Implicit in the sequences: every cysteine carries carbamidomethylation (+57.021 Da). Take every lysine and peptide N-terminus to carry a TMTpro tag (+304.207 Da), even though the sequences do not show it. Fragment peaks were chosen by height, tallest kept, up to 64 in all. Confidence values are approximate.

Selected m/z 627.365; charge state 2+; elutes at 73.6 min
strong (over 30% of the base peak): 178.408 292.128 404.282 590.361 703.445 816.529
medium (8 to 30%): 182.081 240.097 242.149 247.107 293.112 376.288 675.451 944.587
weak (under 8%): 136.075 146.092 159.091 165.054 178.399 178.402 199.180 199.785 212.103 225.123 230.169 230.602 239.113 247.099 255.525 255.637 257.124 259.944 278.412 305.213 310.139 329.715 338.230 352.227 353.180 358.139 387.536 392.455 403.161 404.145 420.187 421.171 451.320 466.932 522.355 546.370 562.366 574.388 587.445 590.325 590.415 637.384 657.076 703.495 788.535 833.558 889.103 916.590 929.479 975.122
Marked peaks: 182.081 y1; 310.139 y2; 404.282 b1; 590.361 b2; 703.445 b3; 816.529 b4; 944.587 b5; 292.128 y2-H2O; 293.112 y2-NH3; 420.187 y3-H2O; 421.171 y3-NH3; 376.288 a1; 562.366 a2; 675.451 a3; 788.535 a4; 916.590 a5; 242.149 int LQ; 257.124 int QQ; 136.075 Imm-Y; 159.091 Imm-W; 305.213 tag ion
Candidates: {"VWLLQQY": "99%"}
Formula: C55[13C]7H93N11[15N]2O14
Calculated mass: 1252.7140 Da
Intensity explained: 65%
Protein: Zinc finger CCCH domain-containing protein 7B (ZC3H7B, Q9UGR2)
Residues: 642-648
Organism: Homo sapiens
Residues the ladder does not order: none

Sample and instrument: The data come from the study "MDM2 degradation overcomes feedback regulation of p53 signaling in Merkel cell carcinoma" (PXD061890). The material is from Homo sapiens. The protein sample was treated with trypsin for digestion. Spectra from Orbitrap Fusion Lumos, fragmentation method HCD.